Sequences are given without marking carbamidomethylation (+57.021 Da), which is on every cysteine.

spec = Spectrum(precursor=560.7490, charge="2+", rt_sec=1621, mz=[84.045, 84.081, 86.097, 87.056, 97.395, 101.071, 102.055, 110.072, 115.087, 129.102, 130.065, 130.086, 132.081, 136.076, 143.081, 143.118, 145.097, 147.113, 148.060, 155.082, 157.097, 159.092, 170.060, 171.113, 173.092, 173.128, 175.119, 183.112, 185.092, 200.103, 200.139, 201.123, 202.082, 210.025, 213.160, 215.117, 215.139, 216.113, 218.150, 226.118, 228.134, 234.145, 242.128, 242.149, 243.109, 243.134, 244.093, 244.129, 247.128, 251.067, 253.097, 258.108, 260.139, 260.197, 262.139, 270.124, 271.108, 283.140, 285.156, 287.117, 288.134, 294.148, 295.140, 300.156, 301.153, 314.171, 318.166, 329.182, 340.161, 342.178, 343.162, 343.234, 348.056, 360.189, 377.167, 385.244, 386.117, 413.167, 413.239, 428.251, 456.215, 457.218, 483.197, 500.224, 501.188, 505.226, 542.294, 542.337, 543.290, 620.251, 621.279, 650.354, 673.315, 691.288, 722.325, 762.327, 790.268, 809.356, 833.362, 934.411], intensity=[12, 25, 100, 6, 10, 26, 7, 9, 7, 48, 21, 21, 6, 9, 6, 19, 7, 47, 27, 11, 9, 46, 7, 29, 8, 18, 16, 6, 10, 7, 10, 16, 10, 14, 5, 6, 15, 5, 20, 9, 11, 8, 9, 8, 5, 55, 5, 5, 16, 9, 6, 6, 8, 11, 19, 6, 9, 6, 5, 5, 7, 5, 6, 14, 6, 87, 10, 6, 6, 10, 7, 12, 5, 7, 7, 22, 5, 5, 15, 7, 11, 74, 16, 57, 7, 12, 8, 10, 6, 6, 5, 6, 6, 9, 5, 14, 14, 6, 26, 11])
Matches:
* WTAAADGADDK (0.99)
Modifications: none
Calculated mass: 1119.4833 Da
Share of listed intensity explained: 22%
Bond coverage: 9 of 10
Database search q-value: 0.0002
Taxon: Porites lobata
Neutral mass: 1119.483 Da
Matched peaks: 84.081 imm(K-17), 129.102 y1-18, 130.086 y1-17, 147.113 y1, 159.092 imm(W), 244.129 y2-18, 260.139 a2, 262.139 y2, 270.124 b2-18, 288.134 b2, 377.167 y3, 505.226 y5, 620.251 y6, 691.288 y7, 762.327 y8, 833.362 y9, 934.411 y10

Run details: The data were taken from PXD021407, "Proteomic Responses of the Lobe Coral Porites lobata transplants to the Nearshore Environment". Sampled organism(s): Porites lobata. The sample: material: coral fragment; extract: host S9 post-mitochondrial protein fraction, tryptic digest. Proteins were proteolysed with trypsin. Recorded with HCD fragmentation (instrument: Q Exactive).